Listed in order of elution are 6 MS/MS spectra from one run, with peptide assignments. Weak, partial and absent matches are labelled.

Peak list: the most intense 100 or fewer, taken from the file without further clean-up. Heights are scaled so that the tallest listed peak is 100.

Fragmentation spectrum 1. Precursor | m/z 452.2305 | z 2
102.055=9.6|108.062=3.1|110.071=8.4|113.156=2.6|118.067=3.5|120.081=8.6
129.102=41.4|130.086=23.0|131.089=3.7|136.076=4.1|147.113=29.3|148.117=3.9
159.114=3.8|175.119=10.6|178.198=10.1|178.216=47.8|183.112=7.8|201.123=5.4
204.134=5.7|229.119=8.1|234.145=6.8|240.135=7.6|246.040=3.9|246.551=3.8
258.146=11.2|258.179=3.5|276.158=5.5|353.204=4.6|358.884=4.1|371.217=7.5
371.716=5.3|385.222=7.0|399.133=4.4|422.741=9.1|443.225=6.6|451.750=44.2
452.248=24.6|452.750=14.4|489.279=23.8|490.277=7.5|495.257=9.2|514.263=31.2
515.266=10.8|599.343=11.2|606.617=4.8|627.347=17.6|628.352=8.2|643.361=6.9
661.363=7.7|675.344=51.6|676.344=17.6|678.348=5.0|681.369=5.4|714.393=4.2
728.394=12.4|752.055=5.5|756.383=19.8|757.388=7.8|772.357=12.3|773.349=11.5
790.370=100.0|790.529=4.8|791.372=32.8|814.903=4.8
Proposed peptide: LDRDQEK (confidence 70%)
Peak annotations: 102.055 [imm. E]; 129.102 [y1-H2O+]; 130.086 [y1-NH3+]; 131.089 [y1-NH3+ isotope]; 147.113 [y1+]; 148.117 [y1+ isotope]; 201.123 [a2+]; 229.119 [b2+]; 258.146 [y2-H2O+]; 276.158 [y2+]; 385.222 [b3+]; 443.225 [p-H2O++]; 675.344 [y5+]; 676.344 [y5+ isotope]; 772.357 [y6-H2O+]; 773.349 [y6-NH3+]; 790.370 [y6+]; 791.372 [y6+ isotope]

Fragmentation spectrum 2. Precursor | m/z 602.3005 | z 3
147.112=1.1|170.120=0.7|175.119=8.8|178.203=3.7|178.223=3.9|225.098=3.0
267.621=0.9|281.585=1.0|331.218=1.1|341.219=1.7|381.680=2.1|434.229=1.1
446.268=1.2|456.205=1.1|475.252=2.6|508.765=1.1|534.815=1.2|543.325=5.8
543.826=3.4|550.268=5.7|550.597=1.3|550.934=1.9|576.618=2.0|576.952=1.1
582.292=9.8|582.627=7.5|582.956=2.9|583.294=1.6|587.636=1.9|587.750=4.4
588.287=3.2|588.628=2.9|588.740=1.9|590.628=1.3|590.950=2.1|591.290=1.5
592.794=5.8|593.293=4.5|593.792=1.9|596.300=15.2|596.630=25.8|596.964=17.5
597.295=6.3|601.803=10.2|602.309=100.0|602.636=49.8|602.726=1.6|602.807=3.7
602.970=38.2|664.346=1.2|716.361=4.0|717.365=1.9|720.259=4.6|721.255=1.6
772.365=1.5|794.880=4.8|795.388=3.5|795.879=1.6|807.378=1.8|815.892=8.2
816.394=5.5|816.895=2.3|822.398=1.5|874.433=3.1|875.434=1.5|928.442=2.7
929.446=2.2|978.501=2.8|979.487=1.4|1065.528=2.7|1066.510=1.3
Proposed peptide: no reliable match

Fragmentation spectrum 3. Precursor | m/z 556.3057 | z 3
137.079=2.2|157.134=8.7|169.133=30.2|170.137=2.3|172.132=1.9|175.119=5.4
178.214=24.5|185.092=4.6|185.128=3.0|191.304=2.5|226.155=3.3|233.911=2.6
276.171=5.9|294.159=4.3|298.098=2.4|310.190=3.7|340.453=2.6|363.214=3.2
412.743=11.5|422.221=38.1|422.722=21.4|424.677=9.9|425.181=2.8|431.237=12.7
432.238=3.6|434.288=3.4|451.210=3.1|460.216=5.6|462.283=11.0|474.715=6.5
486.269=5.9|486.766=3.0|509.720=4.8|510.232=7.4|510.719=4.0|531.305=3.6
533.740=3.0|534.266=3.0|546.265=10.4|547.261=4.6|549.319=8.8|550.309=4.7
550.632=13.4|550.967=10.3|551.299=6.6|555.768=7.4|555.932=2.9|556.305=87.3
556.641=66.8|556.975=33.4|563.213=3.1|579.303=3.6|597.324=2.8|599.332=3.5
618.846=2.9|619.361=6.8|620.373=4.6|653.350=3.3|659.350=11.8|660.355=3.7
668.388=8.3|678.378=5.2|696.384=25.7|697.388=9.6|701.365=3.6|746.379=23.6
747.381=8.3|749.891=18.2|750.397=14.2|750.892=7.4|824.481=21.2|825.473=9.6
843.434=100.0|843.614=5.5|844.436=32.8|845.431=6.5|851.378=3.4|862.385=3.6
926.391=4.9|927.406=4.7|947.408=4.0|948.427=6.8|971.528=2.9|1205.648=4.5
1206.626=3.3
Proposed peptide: not identified

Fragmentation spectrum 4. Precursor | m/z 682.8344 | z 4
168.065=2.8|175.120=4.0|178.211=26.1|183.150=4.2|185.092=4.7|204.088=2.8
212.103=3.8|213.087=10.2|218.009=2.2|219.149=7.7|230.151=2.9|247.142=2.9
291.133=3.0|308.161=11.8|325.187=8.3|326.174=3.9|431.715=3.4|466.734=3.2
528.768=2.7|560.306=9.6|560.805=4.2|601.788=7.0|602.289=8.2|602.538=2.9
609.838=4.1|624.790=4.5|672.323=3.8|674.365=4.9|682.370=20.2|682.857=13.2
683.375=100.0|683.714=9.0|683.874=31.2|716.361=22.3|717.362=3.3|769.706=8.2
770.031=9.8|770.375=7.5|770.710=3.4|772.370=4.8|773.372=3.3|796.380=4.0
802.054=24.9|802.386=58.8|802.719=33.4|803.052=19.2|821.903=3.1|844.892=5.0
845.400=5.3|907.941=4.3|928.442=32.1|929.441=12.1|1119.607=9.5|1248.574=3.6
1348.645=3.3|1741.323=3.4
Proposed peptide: none found

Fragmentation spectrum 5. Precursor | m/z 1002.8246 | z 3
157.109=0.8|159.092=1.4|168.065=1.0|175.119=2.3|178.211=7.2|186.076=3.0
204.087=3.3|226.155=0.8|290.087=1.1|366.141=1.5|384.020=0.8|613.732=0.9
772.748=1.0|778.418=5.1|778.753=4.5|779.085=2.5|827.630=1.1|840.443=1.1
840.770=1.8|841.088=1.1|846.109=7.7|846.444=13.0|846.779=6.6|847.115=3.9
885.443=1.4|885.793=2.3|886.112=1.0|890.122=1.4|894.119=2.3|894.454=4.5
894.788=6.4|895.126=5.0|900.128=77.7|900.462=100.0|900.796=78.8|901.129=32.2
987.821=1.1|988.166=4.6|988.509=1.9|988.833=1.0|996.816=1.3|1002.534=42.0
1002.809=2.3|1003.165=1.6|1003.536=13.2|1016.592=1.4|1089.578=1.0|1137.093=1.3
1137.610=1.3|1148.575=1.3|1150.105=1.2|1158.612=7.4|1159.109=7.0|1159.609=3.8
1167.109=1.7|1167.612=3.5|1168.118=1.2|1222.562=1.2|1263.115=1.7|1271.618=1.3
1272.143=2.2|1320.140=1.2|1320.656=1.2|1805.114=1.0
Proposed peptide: unassigned

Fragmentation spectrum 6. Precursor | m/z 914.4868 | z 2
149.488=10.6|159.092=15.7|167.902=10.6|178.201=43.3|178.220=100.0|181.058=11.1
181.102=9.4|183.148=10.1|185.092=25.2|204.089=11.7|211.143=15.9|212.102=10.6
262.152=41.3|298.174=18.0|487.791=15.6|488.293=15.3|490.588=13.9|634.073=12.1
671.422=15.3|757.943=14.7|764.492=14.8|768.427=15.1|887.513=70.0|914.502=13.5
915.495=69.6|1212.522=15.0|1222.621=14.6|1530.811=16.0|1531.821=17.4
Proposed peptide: unassigned

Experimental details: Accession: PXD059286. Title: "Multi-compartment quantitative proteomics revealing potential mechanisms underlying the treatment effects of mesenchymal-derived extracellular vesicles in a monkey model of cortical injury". Taxon: Macaca mulatta. The sample: material: depleted plasma; health: cortical injury of primary motor cortex; time: 14 days after injury (before second infusion). Proteins were subjected to digestion with trypsin. Note that the data were acquired on Orbitrap Fusion Lumos with HCD fragmentation.